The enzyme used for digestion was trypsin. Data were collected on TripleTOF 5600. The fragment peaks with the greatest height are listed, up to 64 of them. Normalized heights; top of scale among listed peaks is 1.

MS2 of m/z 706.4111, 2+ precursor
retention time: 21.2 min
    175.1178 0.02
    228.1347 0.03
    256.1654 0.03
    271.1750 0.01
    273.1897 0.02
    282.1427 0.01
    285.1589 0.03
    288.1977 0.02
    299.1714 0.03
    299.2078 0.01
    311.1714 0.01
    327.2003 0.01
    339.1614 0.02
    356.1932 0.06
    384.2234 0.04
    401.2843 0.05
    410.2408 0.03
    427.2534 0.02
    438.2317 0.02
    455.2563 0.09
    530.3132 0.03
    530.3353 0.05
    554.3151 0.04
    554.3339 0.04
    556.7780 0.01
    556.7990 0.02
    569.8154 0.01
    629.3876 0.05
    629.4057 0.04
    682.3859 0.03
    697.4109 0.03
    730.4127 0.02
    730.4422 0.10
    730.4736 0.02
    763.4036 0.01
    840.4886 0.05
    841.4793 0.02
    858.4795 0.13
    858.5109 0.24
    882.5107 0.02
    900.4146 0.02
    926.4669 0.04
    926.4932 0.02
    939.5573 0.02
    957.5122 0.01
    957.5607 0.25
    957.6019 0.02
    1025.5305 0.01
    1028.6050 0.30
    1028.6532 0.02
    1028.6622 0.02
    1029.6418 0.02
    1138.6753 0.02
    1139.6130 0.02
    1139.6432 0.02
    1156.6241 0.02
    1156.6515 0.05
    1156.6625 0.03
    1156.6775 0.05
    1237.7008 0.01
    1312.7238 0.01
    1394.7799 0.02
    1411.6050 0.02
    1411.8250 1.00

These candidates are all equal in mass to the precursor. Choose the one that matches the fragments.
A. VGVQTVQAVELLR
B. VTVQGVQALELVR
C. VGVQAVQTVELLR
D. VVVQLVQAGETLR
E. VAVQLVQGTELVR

C.

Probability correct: 0.90
Annotation:
ion	m/z
y1 +R	175.1178
y2 +L	288.1977
y3 +L	401.2843
y4 +E	530.3353
y5 +V	629.4057
y6 +T	730.4422
y7 +Q	858.5109
y8 +V	957.5607
y9 +A	1028.6050
y10 +Q	1156.6625
y12 +GV	1312.7238
b3 +VGV	256.1654
b4 +Q	384.2234
b5 +A	455.2563
b6 +V	554.3339
b7 +Q	682.3859
b9 +TV	882.5107
b12 +ELL	1237.7008
y2-17	271.1750
y7-18	840.4886
y7-17	841.4793
y8-18	939.5573
y10-18	1138.6753
y10-17	1139.6432
y10-18^2	569.8154
b5-17	438.2317
parent-18^2	697.4109
parent	1411.8250
internal VQ	228.1347
internal GVQ	285.1589
internal VQA	299.1714
internal GVQA	356.1932